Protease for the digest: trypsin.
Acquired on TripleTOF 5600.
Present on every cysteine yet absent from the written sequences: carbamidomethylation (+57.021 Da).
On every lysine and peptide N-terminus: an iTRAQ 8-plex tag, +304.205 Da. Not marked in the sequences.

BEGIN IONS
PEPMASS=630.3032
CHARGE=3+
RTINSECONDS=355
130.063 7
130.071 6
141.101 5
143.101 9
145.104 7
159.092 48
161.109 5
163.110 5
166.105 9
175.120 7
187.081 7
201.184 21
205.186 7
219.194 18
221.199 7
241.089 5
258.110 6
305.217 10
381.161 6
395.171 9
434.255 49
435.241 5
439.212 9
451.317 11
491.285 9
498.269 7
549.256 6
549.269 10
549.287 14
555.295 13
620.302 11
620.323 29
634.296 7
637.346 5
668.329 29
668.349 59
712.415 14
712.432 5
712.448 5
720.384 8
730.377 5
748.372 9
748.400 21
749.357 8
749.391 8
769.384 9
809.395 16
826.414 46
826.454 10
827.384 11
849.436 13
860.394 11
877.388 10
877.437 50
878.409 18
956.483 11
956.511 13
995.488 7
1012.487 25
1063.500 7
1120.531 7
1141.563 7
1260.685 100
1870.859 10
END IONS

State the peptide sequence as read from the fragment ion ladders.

Precursor record: m/z 630.3032 | charge 3+ | neutral mass 1887.888 Da.

y series from the C-terminal end, starting value H2O + H+ (19.018):
y1 175.120: +156.102 = R
y? 498.269: +323.149 = a gap that fits H + W (order open)
y? 555.295: +57.026 = G
y? 668.349: +113.054 = P(+15.99)
y? 769.384: +101.035 = T
y? 826.414: +57.030 = G
y? 1012.487: +186.073 = W
Beyond the last y ion, up to the whole peptide (MH+): 876.41 = residues not identified by this step

b ladder, read from the N-terminal end, beginning with a proton (1.007):
b1 434.255: +433.248 = E with the terminal +304.21
b2 491.285: +57.030 = G
b3 620.323: +129.038 = E
b4 748.372: +128.049 = Q
b6 1063.500: +315.128 = a gap that fits E + W (order open)
b7 1120.531: +57.031 = G

From b 748.372, y 1012.487 and the neutral mass: 129.04 = E

So far the sequence reads EGEQEWGTP[Oxidation]G<gap 323.149>R, with masses in place of the unread parts.

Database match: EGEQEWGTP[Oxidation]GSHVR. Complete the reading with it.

Gap 323.149 -> SHV (323.159)
Calculated mass 1887.902 Da; observed 1887.888 Da.

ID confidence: fairly confident
Peak assignments:
175.120  y1
498.269  y4
555.295  y5
668.349  y6
769.384  y7
826.414  y8
1012.487  y9
434.255  b1
491.285  b2
620.323  b3
748.372  b4
877.437  b5
1063.500  b6
1120.531  b7
809.395  y8-NH3
995.488  y9-NH3
730.377  b4-H2O
860.394  b5-NH3
720.384  a4
258.110  internal EQ
395.171  internal P[Oxidation]GSH
159.092  Imm-W